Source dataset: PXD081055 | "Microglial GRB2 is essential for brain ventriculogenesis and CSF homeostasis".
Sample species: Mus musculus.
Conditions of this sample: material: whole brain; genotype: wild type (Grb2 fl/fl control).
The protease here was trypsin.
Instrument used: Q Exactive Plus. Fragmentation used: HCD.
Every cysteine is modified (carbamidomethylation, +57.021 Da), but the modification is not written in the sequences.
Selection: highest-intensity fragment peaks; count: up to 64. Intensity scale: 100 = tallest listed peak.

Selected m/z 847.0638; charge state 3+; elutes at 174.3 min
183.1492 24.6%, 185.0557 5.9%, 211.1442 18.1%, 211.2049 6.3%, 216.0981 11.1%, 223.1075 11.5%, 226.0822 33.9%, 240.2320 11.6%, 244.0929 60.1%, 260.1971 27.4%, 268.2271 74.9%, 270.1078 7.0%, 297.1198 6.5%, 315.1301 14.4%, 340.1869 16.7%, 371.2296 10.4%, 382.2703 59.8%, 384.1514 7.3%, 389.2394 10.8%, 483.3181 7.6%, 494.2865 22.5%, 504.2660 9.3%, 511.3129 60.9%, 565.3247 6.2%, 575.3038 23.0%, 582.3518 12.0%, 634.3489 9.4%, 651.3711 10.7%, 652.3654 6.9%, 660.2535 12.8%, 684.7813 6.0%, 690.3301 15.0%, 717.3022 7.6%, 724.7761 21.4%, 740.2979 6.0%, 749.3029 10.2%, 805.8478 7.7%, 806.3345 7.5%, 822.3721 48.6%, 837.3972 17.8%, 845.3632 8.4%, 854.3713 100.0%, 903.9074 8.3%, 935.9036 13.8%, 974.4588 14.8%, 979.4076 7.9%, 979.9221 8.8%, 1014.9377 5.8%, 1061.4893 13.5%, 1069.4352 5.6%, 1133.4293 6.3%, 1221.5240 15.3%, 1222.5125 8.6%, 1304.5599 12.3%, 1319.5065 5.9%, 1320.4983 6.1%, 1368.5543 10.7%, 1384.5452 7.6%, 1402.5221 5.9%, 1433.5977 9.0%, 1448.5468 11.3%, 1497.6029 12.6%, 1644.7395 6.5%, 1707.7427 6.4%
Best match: [+210.1984]-GNEASYPLEM[+15.9949]CSHFDADEIK
Conf.: fairly confident, 85%
Alternative assignments: other, doubtful, 15%
PTMs: myristoylation on the N-terminus and oxidation on M10; Theoretical neutral mass: 2538.1658 Da; Precursor error: +1.5 ppm
Fragment assignments: internal PL-CO 183.1492 | internal PL 211.1442 | internal NE-CO 216.0981 | internal NE-H2O 226.0822 | a(1) 240.2320 | internal NE 244.0929 | y(2) 260.1971 | b(1) 268.2271 | internal NEA-H2O 297.1198 | internal NEA 315.1301 | internal PLE 340.1869 | y(3)-H2O 371.2296 | b(2) 382.2703 | y(3) 389.2394 | a(3) 483.3181 | b(3)-NH3 494.2865 | y(4) 504.2660 | b(3) 511.3129 | b(4)-NH3 565.3247 | y(5) 575.3038 | b(4) 582.3518 | b(5)-H2O 651.3711 | y(11)++ 684.7813 | y(6) 690.3301 | y(12)-CH4SO++ 717.3022 | y(12)-H2O++ 740.2979 | y(12)++ 749.3029 | y(13)++ 805.8478 | y(14)-CH4SO++ 822.3721 | y(7) 837.3972 | y(14)-H2O++ 845.3632 | y(14)++ 854.3713 | y(15)-CH4SO++ 903.9074 | y(15)++ 935.9036 | y(8) 974.4588 | y(17)++ 1014.9377 | y(9) 1061.4893 | y(10) 1221.5240 | y(11)-CH4SO 1304.5599 | y(11) 1368.5543 | y(12)-CH4SO 1433.5977 | y(12) 1497.6029 | y(14) 1707.7427